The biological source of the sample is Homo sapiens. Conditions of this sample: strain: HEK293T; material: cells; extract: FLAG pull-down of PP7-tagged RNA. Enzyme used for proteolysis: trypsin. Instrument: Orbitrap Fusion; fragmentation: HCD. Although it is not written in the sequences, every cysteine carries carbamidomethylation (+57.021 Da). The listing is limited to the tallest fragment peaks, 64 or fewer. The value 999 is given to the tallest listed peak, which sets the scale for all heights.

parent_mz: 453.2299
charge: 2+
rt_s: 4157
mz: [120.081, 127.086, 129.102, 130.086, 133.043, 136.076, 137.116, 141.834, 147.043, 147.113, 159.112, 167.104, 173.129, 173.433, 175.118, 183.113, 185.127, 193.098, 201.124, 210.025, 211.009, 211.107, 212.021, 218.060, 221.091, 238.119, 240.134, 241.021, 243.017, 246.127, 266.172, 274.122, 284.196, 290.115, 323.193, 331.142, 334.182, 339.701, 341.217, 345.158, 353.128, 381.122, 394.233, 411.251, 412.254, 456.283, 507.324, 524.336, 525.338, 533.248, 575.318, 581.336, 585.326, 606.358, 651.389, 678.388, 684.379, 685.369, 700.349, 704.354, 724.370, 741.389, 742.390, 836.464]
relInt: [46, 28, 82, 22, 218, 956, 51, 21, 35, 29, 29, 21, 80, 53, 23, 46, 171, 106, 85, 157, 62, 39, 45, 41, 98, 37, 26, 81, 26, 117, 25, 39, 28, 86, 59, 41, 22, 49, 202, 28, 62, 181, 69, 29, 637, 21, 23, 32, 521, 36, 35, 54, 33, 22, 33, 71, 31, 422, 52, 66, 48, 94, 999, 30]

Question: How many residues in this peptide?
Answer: The peptide has 8 residues.

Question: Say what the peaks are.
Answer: [(185.127, "y1"), (284.196, "y2"), (341.217, "y3"), (412.254, "y4"), (525.338, "y5"), (685.369, "y6"), (742.390, "y7"), (221.091, "b2"), (381.122, "b3"), (193.098, "a2"), (353.128, "a3"), (218.060, "internal GC"), (246.127, "internal CL-CO"), (274.122, "internal CL"), (331.142, "internal GCL"), (345.158, "internal CLA"), (133.043, "C(cam) immonium"), (136.076, "Y immonium")]

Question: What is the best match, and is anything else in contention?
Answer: YGCLAGVR[Label:13C(6)15N(4)] (confidence 99%)

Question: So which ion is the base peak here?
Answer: The ion y7 gives the peak at m/z 742.390; it corresponds to the last 7 residues (GCLAGVR), charge 1+.

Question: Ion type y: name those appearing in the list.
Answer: y1, y2, y3, y4, y5, y6 and y7.